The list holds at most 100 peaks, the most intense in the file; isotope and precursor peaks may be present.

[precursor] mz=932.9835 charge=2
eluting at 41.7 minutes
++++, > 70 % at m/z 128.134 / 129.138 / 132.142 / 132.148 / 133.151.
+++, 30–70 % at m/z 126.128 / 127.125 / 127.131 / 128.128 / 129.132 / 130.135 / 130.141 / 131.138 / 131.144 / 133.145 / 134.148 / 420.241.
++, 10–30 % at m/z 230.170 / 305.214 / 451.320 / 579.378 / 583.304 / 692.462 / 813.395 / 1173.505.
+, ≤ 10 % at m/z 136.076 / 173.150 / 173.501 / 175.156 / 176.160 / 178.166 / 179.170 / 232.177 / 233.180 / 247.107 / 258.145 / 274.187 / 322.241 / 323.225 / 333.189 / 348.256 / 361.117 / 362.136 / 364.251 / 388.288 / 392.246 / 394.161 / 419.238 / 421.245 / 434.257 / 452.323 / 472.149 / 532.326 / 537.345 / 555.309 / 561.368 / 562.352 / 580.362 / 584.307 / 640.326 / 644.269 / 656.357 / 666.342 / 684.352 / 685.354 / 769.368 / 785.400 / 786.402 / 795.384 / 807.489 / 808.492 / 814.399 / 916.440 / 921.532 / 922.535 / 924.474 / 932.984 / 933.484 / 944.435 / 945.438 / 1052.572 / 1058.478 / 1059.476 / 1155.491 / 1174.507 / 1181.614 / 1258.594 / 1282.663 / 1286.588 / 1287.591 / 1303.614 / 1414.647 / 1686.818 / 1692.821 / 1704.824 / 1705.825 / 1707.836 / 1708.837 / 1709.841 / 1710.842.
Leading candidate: (tmtpro)-DYTEMNDLQK(tmtpro)
Probability correct: 99%
Precursor error: -0.5 ppm | Explained intensity: 93% | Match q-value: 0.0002 | Neutral mass: 1863.952 Da
Labelled peaks:
126.128 tag reporter
127.125 tag reporter
127.131 tag reporter
128.128 tag reporter
128.134 tag reporter
129.132 tag reporter
129.138 tag reporter
130.135 tag reporter
130.141 tag reporter
131.138 tag reporter
131.144 tag reporter
132.142 tag reporter
132.148 tag reporter
133.145 tag reporter
133.151 tag reporter
134.148 tag reporter
136.076 immonium Y
305.214 tag ion
361.117 int(MND)
362.136 int(TEM)
392.246 a1
394.161 int(YTE)
420.241 b1
421.245 b1 13C
451.320 y1
452.323 y1 13C
555.309 a2
561.368 y2-H2O
562.352 y2-NH3
579.378 y2
583.304 b2
584.307 b2 13C
656.357 a3
666.342 b3-H2O
684.352 b3
685.354 b3 13C
692.462 y3
785.400 a4
786.402 a4 13C
795.384 b4-H2O
807.489 y4
808.492 y4 13C
813.395 b4
814.399 b4 13C
916.440 a5
921.532 y5
922.535 y5 13C
924.474 precursor-NH3^2
932.984 precursor^2
933.484 precursor^2 13C
944.435 b5
945.438 b5 13C
1052.572 y6
1058.478 b6
1059.476 b6 13C
1155.491 b7-H2O
1173.505 b7
1174.507 b7 13C
1181.614 y7
1258.594 a8
1282.663 y8
1286.588 b8
1287.591 b8 13C
1414.647 b9

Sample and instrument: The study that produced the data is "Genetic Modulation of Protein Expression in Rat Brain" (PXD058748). Sampled organism(s): Rattus norvegicus. Sample conditions: material: whole brain. Peptides were generated by digestion with trypsin. Acquisition: HCD on Orbitrap Fusion.